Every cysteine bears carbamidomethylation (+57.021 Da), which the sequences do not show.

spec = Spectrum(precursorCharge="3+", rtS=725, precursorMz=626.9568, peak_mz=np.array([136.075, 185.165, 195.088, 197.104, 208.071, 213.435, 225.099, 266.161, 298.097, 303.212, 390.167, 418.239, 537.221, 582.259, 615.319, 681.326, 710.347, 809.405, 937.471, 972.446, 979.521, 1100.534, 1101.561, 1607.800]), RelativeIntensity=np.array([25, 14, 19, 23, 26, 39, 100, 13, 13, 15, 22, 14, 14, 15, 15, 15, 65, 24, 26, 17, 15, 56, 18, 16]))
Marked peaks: 303.212 is y2, 418.239 is y3, 710.347 is y5, 809.405 is y6, 937.471 is y7, 1100.534 is y8, 225.099 is b2, 390.167 is b6 2+, 197.104 is a2, 266.161 is int(HK), 298.097 is int(CH), 136.075 is immonium Y
Suggested sequence: SHECHKYQVYEDRK, 0.99
PTMs: only the fixed ones | Chemical formula: C80H119N25O26S | Monoisotopic mass: 1877.8479 Da | Error: +0.4 ppm | Share of listed intensity explained: 64% | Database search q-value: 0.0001 | Organism: Dreissena polymorpha | Neutral mass: 1877.849 Da | Stretches of unproven order: S1-H2, E3-K6, Y10-E11, R13-K14

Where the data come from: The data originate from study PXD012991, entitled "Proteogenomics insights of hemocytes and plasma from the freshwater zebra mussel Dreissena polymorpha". This one is from Dreissena polymorpha. The proteins had been digested by trypsin. Which instrument? Q Exactive.